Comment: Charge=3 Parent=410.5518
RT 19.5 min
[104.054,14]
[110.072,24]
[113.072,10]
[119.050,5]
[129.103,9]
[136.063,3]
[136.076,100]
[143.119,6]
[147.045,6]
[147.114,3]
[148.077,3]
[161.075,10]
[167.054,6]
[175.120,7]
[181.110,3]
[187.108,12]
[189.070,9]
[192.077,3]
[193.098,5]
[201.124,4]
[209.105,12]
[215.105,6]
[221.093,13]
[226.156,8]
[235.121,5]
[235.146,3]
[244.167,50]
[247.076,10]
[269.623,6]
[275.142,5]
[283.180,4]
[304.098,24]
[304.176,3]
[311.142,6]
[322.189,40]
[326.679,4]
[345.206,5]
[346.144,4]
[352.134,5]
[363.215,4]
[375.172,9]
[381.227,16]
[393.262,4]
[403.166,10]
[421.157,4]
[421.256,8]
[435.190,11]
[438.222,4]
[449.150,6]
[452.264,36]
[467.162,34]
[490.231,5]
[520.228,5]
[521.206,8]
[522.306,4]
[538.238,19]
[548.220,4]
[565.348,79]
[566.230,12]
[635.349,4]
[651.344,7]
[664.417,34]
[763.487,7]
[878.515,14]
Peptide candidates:
1. YGMDVVLAHPK: very strong
Chemical formula: C56H88N14O15S
Theoretical neutral mass: 1228.6274 Da
Error: +5.0 ppm
Intensity explained: 81%
Backbone bonds with an ion: 9 of 10
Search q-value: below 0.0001
Protein: Aspartate carbamoyltransferase (DEACI_0289, A0A8S0Y0B3)
Location: 190-200
Protein's organism: Acididesulfobacillus acetoxydans
Residues the ladder does not order: Y1-G2
Fragment annotation:
[104.054,14] imm. M
[110.072,24] imm. H
[113.072,10] none
[119.050,5] none
[129.103,9] y1-H2O
[136.063,3] none
[136.076,100] imm. Y
[143.119,6] none
[147.045,6] none
[147.114,3] y1
[148.077,3] none
[161.075,10] internal GM-CO
[167.054,6] none
[175.120,7] none
[181.110,3] internal AH-CO
[187.108,12] internal DV-CO
[189.070,9] internal GM
[192.077,3] none
[193.098,5] a2
[201.124,4] none
[209.105,12] internal AH
[215.105,6] internal DV
[221.093,13] b2
[226.156,8] y2-H2O
[235.121,5] internal HP
[235.146,3] none
[244.167,50] y2
[247.076,10] internal MD
[269.623,6] none
[275.142,5] none
[283.180,4] y5++
[304.098,24] internal GMD
[304.176,3] none
[311.142,6] none
[322.189,40] internal LAH
[326.679,4] none
[345.206,5] none
[346.144,4] internal MDV
[352.134,5] b3
[363.215,4] y3-H2O
[375.172,9] none
[381.227,16] y3
[393.262,4] none
[403.166,10] internal GMDV
[421.157,4] none
[421.256,8] internal VLAH
[435.190,11] none
[438.222,4] none
[449.150,6] b4-H2O
[452.264,36] y4
[467.162,34] b4
[490.231,5] none
[520.228,5] none
[521.206,8] none
[522.306,4] none
[538.238,19] a5
[548.220,4] b5-H2O
[565.348,79] y5
[566.230,12] b5
[635.349,4] none
[651.344,7] none
[664.417,34] y6
[763.487,7] y7
[878.515,14] y8

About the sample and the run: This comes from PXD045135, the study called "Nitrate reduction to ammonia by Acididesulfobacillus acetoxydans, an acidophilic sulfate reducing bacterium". Origin (species): Acididesulfobacillus acetoxydans. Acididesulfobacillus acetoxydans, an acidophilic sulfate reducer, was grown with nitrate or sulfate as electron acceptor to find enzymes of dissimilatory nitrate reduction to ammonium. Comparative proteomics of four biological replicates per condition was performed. Sample conditions: strain: DSM 29876; material: cells; medium: anoxic basal medium with glycerol and yeast extract; time: mid-exponential phase; treatment: nitrate as electron acceptor (20 mM nitrate). The proteins had been digested by trypsin. Instrument and fragmentation method: Orbitrap Exploris 480, HCD.